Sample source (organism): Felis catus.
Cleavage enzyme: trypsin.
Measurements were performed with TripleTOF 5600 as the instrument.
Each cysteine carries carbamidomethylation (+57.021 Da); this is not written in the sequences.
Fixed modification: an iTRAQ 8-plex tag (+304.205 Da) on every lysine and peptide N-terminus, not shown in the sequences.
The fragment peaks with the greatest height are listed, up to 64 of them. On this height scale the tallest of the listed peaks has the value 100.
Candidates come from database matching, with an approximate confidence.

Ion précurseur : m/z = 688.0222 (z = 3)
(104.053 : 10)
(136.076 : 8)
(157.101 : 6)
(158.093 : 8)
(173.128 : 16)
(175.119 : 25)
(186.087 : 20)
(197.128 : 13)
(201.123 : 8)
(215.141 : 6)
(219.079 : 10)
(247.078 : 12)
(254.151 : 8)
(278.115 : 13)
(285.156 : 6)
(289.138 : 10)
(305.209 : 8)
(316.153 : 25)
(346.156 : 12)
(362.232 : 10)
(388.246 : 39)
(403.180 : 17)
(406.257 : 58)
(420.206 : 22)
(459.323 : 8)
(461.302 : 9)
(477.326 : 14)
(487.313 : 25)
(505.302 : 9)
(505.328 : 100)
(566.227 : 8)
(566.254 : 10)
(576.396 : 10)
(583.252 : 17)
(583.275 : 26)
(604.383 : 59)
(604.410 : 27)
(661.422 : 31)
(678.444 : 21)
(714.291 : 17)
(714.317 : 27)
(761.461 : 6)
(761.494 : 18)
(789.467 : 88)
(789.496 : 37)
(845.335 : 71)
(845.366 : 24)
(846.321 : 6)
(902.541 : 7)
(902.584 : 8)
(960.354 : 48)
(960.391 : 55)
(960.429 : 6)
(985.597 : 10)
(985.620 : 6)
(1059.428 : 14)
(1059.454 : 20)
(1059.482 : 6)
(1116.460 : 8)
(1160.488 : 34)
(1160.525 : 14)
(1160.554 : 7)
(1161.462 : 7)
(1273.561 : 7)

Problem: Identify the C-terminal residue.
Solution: Residue: arginine (R).

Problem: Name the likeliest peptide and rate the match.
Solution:
1) TVVGQITVDMMYGGMR | firm, 99%

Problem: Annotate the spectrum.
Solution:
104.053 → M immonium
136.076 → Y immonium
158.093 → y1-NH3
173.128 → internal TV-CO
175.119 → y1
186.087 → internal GQ
201.123 → internal TV
278.115 → internal YGG
285.156 → internal VGQ
289.138 → y2-NH3
316.153 → internal TVD
346.156 → y3-NH3
403.180 → y4-NH3
406.257 → b1
420.206 → y4
477.326 → a2
487.313 → b2-H2O
505.328 → b2
576.396 → a3
583.275 → y5
661.422 → b4
714.317 → y6
789.467 → b5
845.335 → y7
960.391 → y8
985.597 → b7-H2O
1059.454 → y9
1160.488 → y10
1273.561 → y11

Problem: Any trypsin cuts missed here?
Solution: None.